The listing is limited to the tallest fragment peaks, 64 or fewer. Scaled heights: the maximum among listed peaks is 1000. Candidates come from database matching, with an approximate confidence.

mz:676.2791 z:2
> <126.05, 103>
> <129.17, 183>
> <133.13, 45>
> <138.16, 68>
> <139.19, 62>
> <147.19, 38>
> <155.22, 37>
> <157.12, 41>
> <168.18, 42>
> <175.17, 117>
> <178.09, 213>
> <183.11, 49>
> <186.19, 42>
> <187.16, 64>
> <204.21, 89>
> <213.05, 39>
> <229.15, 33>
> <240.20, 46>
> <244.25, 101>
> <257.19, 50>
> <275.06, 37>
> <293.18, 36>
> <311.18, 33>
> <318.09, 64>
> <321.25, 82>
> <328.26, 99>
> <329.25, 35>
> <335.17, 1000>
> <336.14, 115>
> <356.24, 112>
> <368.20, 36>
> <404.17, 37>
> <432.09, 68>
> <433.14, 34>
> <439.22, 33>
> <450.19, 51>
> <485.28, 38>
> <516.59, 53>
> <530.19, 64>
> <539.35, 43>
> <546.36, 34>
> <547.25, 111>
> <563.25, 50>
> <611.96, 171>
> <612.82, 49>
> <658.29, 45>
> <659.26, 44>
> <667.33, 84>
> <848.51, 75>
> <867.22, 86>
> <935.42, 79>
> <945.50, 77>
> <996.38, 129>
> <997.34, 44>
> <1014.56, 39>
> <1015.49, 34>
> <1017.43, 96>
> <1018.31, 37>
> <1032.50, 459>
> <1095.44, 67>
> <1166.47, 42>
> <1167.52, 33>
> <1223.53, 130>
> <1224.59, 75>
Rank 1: KGAVEC(+57.02)C(+57.02)PN(+0.98)C(+57.02)R [99%]
Monoisotopic mass: 1350.5479 Da; Precursor error: -3.1 ppm; Bond coverage: 9 of 10; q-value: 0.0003; From protein: DnaJ homolog subfamily A member 1 (DNAJA1, P31689); Protein positions: 144-154; Order taken from the database: none
Ion assignments:
m/z 157.12: y1-H2O+
m/z 168.18: b2-H2O+
m/z 175.17: y1+
m/z 186.19: b2+
m/z 229.15: a3+
m/z 240.20: b3-NH3+
m/z 257.19: b3+
m/z 318.09: y2-NH3+
m/z 328.26: a4+
m/z 335.17: y2+
m/z 356.24: b4+
m/z 432.09: y3-H2O+
m/z 450.19: y3+
m/z 485.28: b5+
m/z 530.19: y4-NH3+
m/z 547.25: y4+
m/z 667.33: precursor-H2O++
m/z 867.22: y6+
m/z 996.38: y7+
m/z 997.34: y7+ isotope
m/z 1017.43: b9+
m/z 1018.31: b9+ isotope
m/z 1095.44: y8+
m/z 1166.47: y9+
m/z 1167.52: y9+ isotope
m/z 1223.53: y10+
m/z 1224.59: y10+ isotope

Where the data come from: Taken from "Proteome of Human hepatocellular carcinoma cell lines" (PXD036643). The sample analysed here came from Homo sapiens. Conditions of this sample: run type: fraction series; strain: HCCLM3; material: cultured cells; health: hepatocellular carcinoma; medium: DMEM with 10% fetal bovine serum; extract: whole-cell lysate tryptic peptides, high-pH reversed-phase fractionated; fraction: 1. Enzyme: trypsin. The mass spectrometer used was Q Exactive HF, with HCD as the fragmentation method. Fragment m/z values are accurate only to about 0.5.